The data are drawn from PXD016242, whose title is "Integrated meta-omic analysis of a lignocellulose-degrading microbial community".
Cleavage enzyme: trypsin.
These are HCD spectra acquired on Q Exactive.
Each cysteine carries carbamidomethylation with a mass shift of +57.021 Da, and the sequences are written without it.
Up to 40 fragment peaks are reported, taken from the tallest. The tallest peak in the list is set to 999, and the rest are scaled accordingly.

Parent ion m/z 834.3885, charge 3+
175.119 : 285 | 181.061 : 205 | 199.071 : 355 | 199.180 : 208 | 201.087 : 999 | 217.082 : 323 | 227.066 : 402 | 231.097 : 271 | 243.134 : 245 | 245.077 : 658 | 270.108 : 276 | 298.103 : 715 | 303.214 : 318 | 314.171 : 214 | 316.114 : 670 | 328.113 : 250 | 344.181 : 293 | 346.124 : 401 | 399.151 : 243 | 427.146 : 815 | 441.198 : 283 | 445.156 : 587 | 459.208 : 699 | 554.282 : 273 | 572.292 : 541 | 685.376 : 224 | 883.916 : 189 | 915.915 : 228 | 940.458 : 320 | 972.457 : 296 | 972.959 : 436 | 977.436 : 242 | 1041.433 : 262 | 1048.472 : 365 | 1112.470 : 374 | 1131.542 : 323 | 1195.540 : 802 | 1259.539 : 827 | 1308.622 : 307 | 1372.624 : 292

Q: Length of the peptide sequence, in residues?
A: 21 amino acid residues.

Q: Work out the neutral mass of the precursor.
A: That works out to 2500.144 Da: (m/z − 1.00728) × 3.

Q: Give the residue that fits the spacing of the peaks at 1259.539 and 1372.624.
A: A difference of 113.085 is observed; it matches leucine or isoleucine (L/I), residue mass 113.084.

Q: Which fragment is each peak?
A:
* 175.119 = y1+ +R
* 303.214 = y2+ +K
* 1041.433 = y8+
* 1112.470 = y9+ +A
* 1259.539 = y10+ +F
* 1372.624 = y11+ +I
* 915.915 = y15++
* 972.457 = y16++ +L
* 245.077 = b2+ +ED
* 316.114 = b3+ +A
* 445.156 = b4+ +E
* 977.436 = y8-CH4SO+
* 1048.472 = y9-CH4SO+
* 1195.540 = y10-CH4SO+
* 1308.622 = y11-CH4SO+
* 883.916 = y15-CH4SO++
* 940.458 = y16-CH4SO++
* 227.066 = b2-H2O+
* 298.103 = b3-H2O+
* 427.146 = b4-H2O+
* 217.082 = a2+
* 201.087 = AE internal
* 231.097 = TE internal
* 243.134 = EI internal
* 314.171 = AEI internal
* 328.113 = DTE-H2O internal
* 344.181 = TEL internal
* 346.124 = DTE internal
* 459.208 = LDTE internal
* 972.959 = y16++ isotope

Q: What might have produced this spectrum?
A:
1) EDAEILDTELIFADM[+15.9949]EM[+15.9949]AEKR: confident

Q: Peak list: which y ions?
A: y1, y2, y8, y9, y10, y11, y15 and y16.

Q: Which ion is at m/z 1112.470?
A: m/z 1112.470 is identified as y9+, representing the last 9 residues (ADMEMAEKR), charge 1+.

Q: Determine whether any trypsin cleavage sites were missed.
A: 1 altogether: after K20.